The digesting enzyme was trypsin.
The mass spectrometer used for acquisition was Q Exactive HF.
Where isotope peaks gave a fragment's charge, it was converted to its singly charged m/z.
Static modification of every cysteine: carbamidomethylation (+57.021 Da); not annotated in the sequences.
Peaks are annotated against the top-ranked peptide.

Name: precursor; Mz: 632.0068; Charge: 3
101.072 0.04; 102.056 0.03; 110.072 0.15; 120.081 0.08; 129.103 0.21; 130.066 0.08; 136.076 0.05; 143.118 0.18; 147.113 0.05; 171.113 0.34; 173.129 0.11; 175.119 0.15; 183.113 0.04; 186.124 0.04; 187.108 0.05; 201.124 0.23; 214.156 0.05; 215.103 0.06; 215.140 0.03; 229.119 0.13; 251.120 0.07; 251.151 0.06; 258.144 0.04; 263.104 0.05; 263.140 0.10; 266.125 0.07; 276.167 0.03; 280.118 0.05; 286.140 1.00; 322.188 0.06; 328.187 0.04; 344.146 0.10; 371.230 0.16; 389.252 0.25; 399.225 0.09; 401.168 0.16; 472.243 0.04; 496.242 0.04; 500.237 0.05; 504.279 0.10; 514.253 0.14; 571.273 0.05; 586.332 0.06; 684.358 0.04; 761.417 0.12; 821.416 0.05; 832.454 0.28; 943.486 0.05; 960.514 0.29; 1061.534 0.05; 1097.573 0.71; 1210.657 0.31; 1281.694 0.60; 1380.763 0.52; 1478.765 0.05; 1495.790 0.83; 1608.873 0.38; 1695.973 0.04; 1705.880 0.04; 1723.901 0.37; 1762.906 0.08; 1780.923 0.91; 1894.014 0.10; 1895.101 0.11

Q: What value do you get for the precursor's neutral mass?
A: 1892.999 Da, which is the difference m/z − 1.00728 multiplied by 3.

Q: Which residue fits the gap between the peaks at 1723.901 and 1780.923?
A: The residue matching the gap of 57.022 is glycine (G), residue mass 57.021.

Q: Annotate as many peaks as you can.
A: 175.119 y1 +R, 276.167 y2 +T, 389.252 y3 +L, 504.279 y4 +D, 761.417 y6 +KE, 832.454 y7 +A, 960.514 y8 +Q, 1097.573 y9 +H, 1210.657 y10 +L, 1281.694 y11 +A, 1380.763 y12 +V, 1495.790 y13 +D, 1608.873 y14 +L, 1723.901 y15 +D, 1780.923 y16 +G, 171.113 b2 +LG, 286.140 b3 +D, 399.225 b4 +L, 514.253 b5 +D, 684.358 b7 +VA, 186.124 y3-18^2, 943.486 y8-17, 472.243 y8-17^2, 1478.765 y13-17, 1705.880 y15-18, 1762.906 y16-18, 496.242 b5-18, 143.118 a2, 258.144 a3, 371.230 a4, 1894.014 parent, 187.108 internal-DV-28, 201.124 internal-DL-28, 215.103 internal-DV, 215.140 internal-LT, 229.119 internal-DL, 251.151 internal-LH, 266.125 internal-HQ, 322.188 internal-ALH, 328.187 internal-LDV, 344.146 internal-DLD, 401.168 internal-GDLD, 101.072 Imm-Q, 102.056 Imm-E, 110.072 Imm-H

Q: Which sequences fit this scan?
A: LGDLDVALHQAKEDLTR
Assignment confidence: confident

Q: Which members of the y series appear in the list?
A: y1, y2, y3, y4, y6, y7, y8, y9, y10, y11, y12, y13, y14, y15 and y16.